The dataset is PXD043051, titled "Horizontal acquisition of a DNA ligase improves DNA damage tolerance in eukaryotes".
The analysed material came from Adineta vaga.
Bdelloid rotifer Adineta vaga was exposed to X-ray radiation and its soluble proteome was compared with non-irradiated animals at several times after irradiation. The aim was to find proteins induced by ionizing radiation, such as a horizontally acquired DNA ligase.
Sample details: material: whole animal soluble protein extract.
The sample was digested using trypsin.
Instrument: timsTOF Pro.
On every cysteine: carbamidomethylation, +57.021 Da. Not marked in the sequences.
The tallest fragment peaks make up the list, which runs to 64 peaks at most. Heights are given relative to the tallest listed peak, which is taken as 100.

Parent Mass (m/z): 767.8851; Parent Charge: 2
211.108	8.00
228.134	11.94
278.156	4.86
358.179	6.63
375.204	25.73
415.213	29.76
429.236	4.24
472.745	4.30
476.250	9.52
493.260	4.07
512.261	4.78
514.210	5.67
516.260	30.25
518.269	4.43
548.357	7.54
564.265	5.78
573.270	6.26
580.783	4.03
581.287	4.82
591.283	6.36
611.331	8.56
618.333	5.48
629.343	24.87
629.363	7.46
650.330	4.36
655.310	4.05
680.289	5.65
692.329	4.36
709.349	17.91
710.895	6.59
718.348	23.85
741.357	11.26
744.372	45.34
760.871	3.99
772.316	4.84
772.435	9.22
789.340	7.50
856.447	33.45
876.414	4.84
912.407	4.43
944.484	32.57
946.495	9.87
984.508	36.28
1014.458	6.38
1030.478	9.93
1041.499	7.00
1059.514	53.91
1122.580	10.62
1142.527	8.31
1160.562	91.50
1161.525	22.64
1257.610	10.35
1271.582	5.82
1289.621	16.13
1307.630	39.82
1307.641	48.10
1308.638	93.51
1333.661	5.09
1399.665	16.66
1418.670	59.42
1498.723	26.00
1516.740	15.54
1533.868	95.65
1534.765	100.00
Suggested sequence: VQFTDSLDITHMK - almost certain, 99%
Theoretical neutral mass: 1533.7497 Da | Precursor mass error: +3.9 ppm | Bond coverage: 11 of 12 | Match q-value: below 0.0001 | Observed mass: 1533.756 Da
Annotation: {"1534.765": "parent", "1160.562": "y10", "1418.670": "y12-NH3", "1059.514": "y9", "744.372": "y6", "1307.630": "y11", "944.484": "y8", "516.260": "y4", "415.213": "y3", "375.204": "b3", "629.343": "y5", "718.348": "y12²⁺", "709.349": "y12-H2O²⁺", "1289.621": "y11-H2O", "228.134": "b2", "1257.610": "b11", "476.250": "b4", "611.331": "y5-H2O", "211.108": "b2-NH3", "1041.499": "y9-H2O", "358.179": "b3-NH3", "591.283": "b5", "573.270": "b5-H2O", "278.156": "y2", "581.287": "y10²⁺ 13C", "472.745": "y8²⁺", "429.236": "y7²⁺", "580.783": "y10²⁺"}